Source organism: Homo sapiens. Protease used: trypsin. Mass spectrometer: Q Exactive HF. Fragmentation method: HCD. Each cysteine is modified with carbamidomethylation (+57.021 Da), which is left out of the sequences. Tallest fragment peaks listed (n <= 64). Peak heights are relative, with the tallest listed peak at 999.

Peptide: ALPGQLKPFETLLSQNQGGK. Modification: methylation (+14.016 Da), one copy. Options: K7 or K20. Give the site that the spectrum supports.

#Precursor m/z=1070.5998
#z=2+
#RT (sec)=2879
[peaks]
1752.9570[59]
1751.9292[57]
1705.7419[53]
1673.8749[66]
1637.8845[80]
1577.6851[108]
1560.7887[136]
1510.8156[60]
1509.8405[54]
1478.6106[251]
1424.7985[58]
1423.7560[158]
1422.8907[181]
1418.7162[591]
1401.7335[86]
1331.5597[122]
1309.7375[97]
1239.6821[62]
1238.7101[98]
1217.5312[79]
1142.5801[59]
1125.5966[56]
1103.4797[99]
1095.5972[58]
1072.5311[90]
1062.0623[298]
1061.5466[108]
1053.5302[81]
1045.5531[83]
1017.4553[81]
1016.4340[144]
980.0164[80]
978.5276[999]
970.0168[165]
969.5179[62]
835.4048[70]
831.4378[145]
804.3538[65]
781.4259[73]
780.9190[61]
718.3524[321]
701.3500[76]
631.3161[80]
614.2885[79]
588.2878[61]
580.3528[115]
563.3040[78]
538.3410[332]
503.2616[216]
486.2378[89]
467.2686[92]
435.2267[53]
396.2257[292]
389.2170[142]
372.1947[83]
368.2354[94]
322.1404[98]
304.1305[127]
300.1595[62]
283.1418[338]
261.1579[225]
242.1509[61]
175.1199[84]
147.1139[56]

ion(s): y3 at 261.1579, y7 at 718.3524 and y13 at 1418.7162 | fits: K7 | does not fit: K20. Answer: K7 (ALPGQLK[Methyl]PFETLLSQNQGGK).

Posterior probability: 0.90
Matched peaks:
mz,ion
147.1139,y1
261.1579,y3
389.2170,y4
503.2616,y5
631.3161,y6
718.3524,y7
831.4378,y8
1045.5531,y10
1418.7162,y13
780.9190,y14++
978.5276,y18++
467.2686,b5
580.3528,b6
1309.7375,b12
1509.8405,b14
372.1947,y4-NH3
486.2378,y5-NH3
614.2885,y6-NH3
1401.7335,y13-NH3
701.3500,y13-NH3++
969.5179,y18-H2O++
970.0168,y18-NH3++
1062.0623,prec-NH3++
242.1509,internal-QL
283.1418,internal-PGQ
396.2257,internal-LPGQ
538.3410,internal-PGQLK[Methyl]
781.4259,y14++ iso1